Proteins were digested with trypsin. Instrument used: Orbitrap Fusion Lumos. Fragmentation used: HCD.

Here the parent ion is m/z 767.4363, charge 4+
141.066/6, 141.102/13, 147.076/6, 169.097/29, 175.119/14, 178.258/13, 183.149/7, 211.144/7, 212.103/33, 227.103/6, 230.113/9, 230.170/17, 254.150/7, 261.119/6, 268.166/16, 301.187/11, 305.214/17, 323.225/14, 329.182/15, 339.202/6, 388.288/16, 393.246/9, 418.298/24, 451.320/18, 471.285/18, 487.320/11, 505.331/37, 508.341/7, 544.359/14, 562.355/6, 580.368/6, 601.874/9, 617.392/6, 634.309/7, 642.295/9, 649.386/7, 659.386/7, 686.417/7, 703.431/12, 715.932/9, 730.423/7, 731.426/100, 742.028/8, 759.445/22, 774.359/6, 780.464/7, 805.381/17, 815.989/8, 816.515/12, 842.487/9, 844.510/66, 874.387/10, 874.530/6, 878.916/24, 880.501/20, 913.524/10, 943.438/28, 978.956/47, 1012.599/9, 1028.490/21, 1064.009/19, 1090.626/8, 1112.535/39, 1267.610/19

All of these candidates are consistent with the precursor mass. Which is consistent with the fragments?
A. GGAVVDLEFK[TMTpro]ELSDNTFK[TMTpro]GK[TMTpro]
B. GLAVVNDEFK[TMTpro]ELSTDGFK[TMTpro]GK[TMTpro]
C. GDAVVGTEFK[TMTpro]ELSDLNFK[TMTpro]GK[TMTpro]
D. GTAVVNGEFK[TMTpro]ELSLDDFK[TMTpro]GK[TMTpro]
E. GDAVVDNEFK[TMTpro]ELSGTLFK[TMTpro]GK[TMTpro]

Candidate D: GTAVVNGEFK[TMTpro]ELSLDDFK[TMTpro]GK[TMTpro].

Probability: 99%
Ions assigned:
212.103,b(3)-H2O+
759.445,y(8)++
880.501,y(10)++
451.320,y(1)+
305.214,intact tag
329.182,b(4)+
544.359,y(4)++
301.187,a(4)+
913.524,y(16)+++
601.874,y(5)++
842.487,y(14)+++
230.113,b(3)+
715.932,y(7)++
815.989,y(9)++
659.386,y(6)++
780.464,y(12)+++
508.341,y(2)+
141.066,b(2)-H2O+